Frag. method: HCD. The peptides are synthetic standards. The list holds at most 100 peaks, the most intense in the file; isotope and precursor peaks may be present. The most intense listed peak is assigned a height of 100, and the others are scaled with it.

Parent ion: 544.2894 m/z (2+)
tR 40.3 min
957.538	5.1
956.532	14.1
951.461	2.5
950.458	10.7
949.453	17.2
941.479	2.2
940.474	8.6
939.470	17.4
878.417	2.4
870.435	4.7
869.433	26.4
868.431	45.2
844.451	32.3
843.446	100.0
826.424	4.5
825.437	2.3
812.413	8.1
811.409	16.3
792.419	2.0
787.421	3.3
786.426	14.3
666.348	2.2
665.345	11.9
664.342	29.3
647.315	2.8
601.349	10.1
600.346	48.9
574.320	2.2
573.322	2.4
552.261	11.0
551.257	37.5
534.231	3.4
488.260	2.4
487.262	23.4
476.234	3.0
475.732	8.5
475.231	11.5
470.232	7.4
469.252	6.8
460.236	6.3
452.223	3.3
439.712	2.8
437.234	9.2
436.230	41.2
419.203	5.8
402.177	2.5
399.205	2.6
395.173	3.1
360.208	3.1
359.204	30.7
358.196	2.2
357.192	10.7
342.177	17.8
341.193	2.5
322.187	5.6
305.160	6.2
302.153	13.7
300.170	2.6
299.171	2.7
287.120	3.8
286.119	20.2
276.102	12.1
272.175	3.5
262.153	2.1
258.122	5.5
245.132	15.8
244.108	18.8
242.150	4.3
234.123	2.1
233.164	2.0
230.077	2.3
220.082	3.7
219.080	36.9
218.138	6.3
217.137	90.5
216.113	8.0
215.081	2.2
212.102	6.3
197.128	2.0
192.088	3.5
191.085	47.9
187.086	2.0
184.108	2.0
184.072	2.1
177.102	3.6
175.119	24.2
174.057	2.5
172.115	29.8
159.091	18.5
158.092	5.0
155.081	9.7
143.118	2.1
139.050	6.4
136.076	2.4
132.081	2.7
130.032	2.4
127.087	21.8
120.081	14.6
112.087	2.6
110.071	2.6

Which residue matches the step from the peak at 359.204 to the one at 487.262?
The gap is 128.058, which matches glutamine (Q), residue mass 128.059.

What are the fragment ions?
843.446 y7, 217.137 a2, 600.346 y5, 844.451 y7 iso1, 359.204 y3, 175.119 y1, 487.262 y4, 244.108 int GW, 159.091 W immonium, 342.177 y3-NH3, 245.132 b2, 786.426 y6, 956.532 y8, 302.153 b3, 357.192 int LGW, 601.349 y5 iso1, 216.113 int GW-CO, 470.232 y4-NH3, 469.252 y4-H2O, 218.138 a2 iso1, 957.538 y8 iso1, 158.092 y1-NH3, 826.424 b7, 242.150 int IQ, 272.175 int WI-CO, 360.208 y3 iso1, 112.087 R-NH3 immonium, 300.170 int WI, 341.193 y3-H2O, 825.437 y7-H2O, 358.196 int LGW iso1, 262.153 y2

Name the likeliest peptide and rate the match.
{"MLGWIQPSR": "confident, 99%"}

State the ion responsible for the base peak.
Ion: y7. m/z: 843.446. Corresponds to the last 7 residues (GWIQPSR), charge 1+.

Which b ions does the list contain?
b2, b3 and b7.

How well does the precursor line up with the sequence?
The theoretical m/z is 544.2895, which gives an error of -0.2 ppm.